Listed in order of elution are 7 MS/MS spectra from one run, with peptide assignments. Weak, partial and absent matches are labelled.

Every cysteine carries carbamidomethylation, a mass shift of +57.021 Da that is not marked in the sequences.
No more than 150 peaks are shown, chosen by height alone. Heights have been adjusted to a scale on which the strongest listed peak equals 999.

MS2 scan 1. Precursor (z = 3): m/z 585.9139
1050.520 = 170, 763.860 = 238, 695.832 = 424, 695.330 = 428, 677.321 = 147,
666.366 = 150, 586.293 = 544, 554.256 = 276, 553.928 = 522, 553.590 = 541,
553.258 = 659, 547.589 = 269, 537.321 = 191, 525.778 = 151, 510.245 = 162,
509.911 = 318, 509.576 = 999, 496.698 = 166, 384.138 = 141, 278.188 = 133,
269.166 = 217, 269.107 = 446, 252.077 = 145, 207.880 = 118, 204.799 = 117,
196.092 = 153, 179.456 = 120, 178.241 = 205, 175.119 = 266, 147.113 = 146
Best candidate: MHDSHLS[Phospho]SDEPKHR, about even; else MHDSHLSS[Phospho]DEPKHR, less likely; else MHDS[Phospho]HLSSDEPKHR, less likely
Protein: Excitatory amino acid transporter 2 (Slc1a2, P43006)
Location: 18-31
Annotation, taking the likeliest candidate:
  175.119 y1
  269.107 b2
  269.166 y4++
  384.138 b3
  496.698 b9-H3PO4++
  525.778 y9-H3PO4++
  537.321 y4
  553.258 p-H3PO4+++
  553.590 p-H3PO4+++ isotope
  553.928 p-H3PO4+++ 2nd isotope
  666.366 y5
  695.330 y12-H3PO4++
  695.832 y12-H3PO4++ isotope
  763.860 y13-H3PO4++
  1050.520 y9-H3PO4

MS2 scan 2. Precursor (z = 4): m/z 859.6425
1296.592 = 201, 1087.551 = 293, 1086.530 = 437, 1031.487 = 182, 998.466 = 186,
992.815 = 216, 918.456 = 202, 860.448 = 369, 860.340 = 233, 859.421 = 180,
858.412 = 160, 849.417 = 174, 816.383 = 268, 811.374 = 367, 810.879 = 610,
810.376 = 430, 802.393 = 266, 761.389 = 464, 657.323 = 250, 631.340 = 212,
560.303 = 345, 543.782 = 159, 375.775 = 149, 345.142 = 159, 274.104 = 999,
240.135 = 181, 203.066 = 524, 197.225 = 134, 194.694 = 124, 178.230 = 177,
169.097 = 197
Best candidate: SDAAPAASDSKPSSAEPAPS[Phospho]SKETPAASEAPSSAAK, less likely; else SDAAPAASDSKPSSAEPAPSS[Phospho]KETPAASEAPSSAAK, less likely; else SDAAPAASDSKPSSAEPAPSSKET[Phospho]PAASEAPSSAAK, less likely
Annotation, taking the likeliest candidate:
  169.097 internal-AP
  203.066 b2
  240.135 internal-AAP
  274.104 b3
  345.142 b4
  543.782 y12++
  560.303 y6
  631.340 y7
  849.417 y18-H3PO4++
  918.456 y10
  1086.530 y12

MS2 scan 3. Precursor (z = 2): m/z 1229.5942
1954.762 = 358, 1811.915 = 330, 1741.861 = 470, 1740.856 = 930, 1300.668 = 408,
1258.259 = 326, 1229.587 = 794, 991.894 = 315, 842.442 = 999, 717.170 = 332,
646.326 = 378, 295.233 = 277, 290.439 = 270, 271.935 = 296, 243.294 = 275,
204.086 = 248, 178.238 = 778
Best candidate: LPS[Phospho]PTAAPQQSASQATPVTQGQGR, about even; else LPSPT[Phospho]AAPQQSASQATPVTQGQGR, less likely
Annotation, taking the likeliest candidate:
  646.326 y6
  842.442 y8
  1229.587 p++
  1300.668 y13
  1740.856 y17
  1741.861 y17 isotope
  1811.915 y18

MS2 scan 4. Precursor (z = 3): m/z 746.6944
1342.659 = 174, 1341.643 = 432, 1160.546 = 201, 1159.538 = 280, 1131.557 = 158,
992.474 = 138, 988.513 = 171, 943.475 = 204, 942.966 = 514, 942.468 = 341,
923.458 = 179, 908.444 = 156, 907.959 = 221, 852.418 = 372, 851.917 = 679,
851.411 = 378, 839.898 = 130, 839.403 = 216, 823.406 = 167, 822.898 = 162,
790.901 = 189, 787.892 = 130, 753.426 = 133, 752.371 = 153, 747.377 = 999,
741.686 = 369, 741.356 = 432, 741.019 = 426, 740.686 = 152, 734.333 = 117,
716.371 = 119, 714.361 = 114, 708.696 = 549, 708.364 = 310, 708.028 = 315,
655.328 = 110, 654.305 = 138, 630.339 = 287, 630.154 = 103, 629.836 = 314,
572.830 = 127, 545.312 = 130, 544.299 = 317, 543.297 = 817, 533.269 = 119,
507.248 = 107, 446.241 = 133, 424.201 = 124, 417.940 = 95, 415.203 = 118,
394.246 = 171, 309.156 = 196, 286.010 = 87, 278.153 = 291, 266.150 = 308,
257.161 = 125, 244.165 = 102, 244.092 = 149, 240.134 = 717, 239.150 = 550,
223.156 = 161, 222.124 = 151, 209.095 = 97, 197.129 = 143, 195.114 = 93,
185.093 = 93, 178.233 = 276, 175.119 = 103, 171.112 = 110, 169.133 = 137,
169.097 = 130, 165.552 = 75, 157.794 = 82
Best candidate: QKS[Phospho]IGAAEDDRPYLAPPAMK, highly likely
Molecular formula: C94H153N26O33PS
Explained intensity: 48%
Protein: SH3 and multiple ankyrin repeat domains protein 1 (Shank1, D3YZU1)
Location: 896-915
Annotation:
  239.150 b2-H2O
  240.134 b2-NH3
  257.161 b2
  266.150 internal-APP
  278.153 y2
  446.241 y4
  543.297 y5
  544.299 y5 isotope
  629.836 y11++
  630.339 y11++ isotope
  740.686 p-H2O+++
  741.019 p-NH3+++
  741.356 p-NH3+++ isotope
  741.686 p-NH3+++ 2nd isotope
  822.898 y15++
  823.406 y15++ isotope
  851.411 y16++
  851.917 y16++ isotope
  852.418 y16++ 2nd isotope
  907.959 y17++
  942.468 y18-H3PO4++
  942.966 y18-H3PO4++ isotope
  943.475 y18-H3PO4++ 2nd isotope

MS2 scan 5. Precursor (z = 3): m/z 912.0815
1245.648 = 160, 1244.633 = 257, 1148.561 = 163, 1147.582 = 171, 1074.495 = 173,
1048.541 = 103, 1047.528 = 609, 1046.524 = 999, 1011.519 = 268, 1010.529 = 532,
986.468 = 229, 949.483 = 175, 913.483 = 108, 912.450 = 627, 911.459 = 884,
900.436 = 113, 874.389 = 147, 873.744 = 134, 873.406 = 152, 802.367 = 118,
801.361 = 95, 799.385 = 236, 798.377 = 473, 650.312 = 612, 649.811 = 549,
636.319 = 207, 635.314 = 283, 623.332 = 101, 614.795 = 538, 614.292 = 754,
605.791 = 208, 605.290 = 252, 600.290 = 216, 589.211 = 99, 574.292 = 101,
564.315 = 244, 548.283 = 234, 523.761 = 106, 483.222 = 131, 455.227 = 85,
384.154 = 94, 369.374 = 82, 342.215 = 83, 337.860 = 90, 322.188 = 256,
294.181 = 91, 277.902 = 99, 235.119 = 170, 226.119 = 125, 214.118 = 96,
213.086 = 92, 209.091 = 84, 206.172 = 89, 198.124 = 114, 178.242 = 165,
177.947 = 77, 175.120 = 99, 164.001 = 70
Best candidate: KNVTES[Phospho]SSFSGGDNPHVLYSPEFR, less likely; else KNVTESSSFS[Phospho]GGDNPHVLYSPEFR, less likely; else KNVTESS[Phospho]SFSGGDNPHVLYSPEFR, less likely; else KNVTESSS[Phospho]FSGGDNPHVLYSPEFR, less likely
Annotation, taking the likeliest candidate:
  175.120 y1
  226.119 y3++
  322.188 y2
  342.215 b3
  384.154 internal-GDNP
  548.283 y4
  574.292 y9++
  635.314 y5
  636.319 y5 isotope
  798.377 y6
  799.385 y6 isotope
  1010.529 y8
  1147.582 y9
  1244.633 y10

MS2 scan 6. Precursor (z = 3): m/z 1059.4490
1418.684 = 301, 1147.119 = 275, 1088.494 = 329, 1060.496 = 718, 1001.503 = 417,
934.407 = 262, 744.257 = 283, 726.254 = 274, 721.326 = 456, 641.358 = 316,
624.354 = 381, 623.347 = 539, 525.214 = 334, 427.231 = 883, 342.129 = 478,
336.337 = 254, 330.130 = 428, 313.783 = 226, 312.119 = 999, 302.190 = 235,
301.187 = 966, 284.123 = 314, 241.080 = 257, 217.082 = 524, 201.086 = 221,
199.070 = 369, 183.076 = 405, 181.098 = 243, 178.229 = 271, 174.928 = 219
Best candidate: [Acetyl]-ASESDTEEFYDAPEDVHLGTGYPVGS[Phospho]PGK, about even
Annotation:
  183.076 b2-H2O
  199.070 internal-SE-H2O
  201.086 b2
  217.082 internal-SE
  284.123 internal-DAP
  301.187 y3
  302.190 y3 isotope
  312.119 b3-H2O
  330.130 b3
  342.129 internal-PED
  427.231 y5-H3PO4
  525.214 y5
  623.347 y7-H3PO4
  624.354 y7-H3PO4 isotope
  721.326 y7
  744.257 b7-H2O
  1001.503 y11-H3PO4

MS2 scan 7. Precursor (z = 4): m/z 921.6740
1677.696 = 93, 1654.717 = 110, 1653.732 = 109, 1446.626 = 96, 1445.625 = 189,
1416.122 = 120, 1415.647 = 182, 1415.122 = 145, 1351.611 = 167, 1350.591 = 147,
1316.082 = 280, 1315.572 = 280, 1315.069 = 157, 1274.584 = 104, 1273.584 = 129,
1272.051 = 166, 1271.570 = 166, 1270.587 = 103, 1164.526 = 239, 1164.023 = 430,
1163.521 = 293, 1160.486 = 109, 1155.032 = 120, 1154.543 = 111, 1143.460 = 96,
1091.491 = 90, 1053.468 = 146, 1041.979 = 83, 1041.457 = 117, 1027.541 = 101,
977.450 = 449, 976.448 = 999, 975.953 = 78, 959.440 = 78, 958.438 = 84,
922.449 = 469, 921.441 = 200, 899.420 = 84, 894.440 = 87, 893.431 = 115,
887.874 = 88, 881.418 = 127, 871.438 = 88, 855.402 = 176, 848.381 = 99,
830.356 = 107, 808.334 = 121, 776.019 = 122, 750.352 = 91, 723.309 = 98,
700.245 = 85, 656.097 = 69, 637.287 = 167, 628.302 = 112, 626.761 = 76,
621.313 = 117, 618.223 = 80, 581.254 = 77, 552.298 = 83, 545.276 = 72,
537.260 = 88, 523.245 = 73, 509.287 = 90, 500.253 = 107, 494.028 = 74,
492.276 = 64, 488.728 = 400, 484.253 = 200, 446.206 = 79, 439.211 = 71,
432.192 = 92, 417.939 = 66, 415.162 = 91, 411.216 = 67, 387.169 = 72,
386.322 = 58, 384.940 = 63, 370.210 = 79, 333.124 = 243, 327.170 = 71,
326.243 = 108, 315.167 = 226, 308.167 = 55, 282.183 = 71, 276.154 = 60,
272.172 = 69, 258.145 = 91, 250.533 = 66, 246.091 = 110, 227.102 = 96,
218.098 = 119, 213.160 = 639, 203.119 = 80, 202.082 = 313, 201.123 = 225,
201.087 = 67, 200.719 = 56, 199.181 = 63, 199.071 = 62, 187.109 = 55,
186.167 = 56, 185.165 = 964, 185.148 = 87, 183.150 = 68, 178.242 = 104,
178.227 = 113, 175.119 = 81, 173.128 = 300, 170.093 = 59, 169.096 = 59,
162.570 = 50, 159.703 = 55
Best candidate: VILSNMVSISSEPFGHLVDDGDIS[Phospho]DPEEHHAEK, almost certain
Molecular formula: C155H240N41O59PS
Explained intensity: 59%
Protein: EARP and GARP complex-interacting protein 1 (Eipr1, Q8K0G5)
Location: 297-329
Annotation:
  169.096 internal-VS-H2O
  173.128 internal-LS-CO
  185.165 a2
  186.167 a2 isotope
  187.109 internal-VS
  201.087 internal-AE
  201.123 internal-LS
  202.082 internal-SN
  213.160 b2
  218.098 internal-NM-CO
  227.102 internal-EP
  246.091 internal-NM
  258.145 y2-H2O
  276.154 y2
  315.167 internal-LSN
  326.243 b3
  333.124 internal-SNM
  432.192 internal-SNMV
  439.211 internal-PFGH
  446.206 internal-LSNM
  484.253 y4
  488.728 y8++
  621.313 y5
  637.287 y11-H3PO4++
  750.352 y6
  887.874 y16-H3PO4++
  958.438 y8-H2O
  959.440 y8-H2O isotope
  976.448 y8
  977.450 y8 isotope
  1027.541 b10-NH3
  1041.457 y19-H3PO4++
  1160.486 y10-H3PO4
  1163.521 y21-H3PO4++
  1164.023 y21-H3PO4++ isotope
  1164.526 y21-H3PO4++ 2nd isotope
  1271.570 y23-H3PO4++
  1273.584 y11-H3PO4
  1274.584 y11-H3PO4 isotope
  1315.069 y24-H3PO4++
  1315.572 y24-H3PO4++ isotope
  1316.082 y24-H3PO4++ 2nd isotope
  1415.122 y26-H3PO4++
  1445.625 y13-H3PO4
  1446.626 y13-H3PO4 isotope

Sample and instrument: This sample is of Mus musculus origin. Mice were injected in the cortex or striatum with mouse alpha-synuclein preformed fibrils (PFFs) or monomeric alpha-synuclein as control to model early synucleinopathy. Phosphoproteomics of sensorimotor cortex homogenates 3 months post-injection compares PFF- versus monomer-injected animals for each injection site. Conditions of this sample: strain: C57; material: sensorimotor cortex homogenate; treatment: alpha-synuclein preformed fibrils; time: 3 months post-injection; extract: phosphopeptide enrichment (PolyMAC). Protein digestion was performed with trypsin. Acquired on Orbitrap Fusion Lumos with HCD.